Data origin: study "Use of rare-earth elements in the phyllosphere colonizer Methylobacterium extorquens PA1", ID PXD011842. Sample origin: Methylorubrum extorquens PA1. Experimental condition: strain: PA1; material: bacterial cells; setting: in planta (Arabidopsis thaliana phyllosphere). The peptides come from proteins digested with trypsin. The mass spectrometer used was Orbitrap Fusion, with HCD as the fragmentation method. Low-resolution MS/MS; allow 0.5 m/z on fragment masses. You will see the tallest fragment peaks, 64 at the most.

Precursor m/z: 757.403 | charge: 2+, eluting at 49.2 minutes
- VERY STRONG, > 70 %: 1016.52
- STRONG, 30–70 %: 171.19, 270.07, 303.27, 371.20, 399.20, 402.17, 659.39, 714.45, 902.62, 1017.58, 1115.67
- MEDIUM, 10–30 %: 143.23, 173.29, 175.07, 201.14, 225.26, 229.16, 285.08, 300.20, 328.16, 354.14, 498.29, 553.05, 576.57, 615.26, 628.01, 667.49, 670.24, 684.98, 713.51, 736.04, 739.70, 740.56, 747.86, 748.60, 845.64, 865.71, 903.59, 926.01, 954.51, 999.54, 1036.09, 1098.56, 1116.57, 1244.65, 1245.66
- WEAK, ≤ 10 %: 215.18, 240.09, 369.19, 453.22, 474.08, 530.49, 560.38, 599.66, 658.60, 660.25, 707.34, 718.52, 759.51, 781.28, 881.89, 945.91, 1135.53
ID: VAVEVNGSVENIGAR, high, 99%
Mods: none; Chemical formula: C63H108N20O23; Monoisotopic mass: 1512.7896 Da; Cleavages seen: 11 of 14; Organism: Methylorubrum extorquens; Residues whose order the peaks leave open: V1-A2, S8-V9, G13-A14
Peak labels: y1 at 175.07 | y3 at 303.27 | y5 at 530.49 | y6 at 659.39 | y8 at 845.64 | y9 at 902.62 | y10 at 1016.52 | y11 at 1115.67 | y12 at 1244.65 | b2 at 171.19 | b3 at 270.07 | b4 at 399.20 | b5 at 498.29 | b11 at 1098.56 | y2-NH3 at 229.16 | y10-NH3 at 999.54 | a2 at 143.23 | precursor-H2O^2 at 748.60 | y6+i at 660.25 | y9+i at 903.59 | y10+i at 1017.58 | y11+i at 1116.57 | y12+i at 1245.66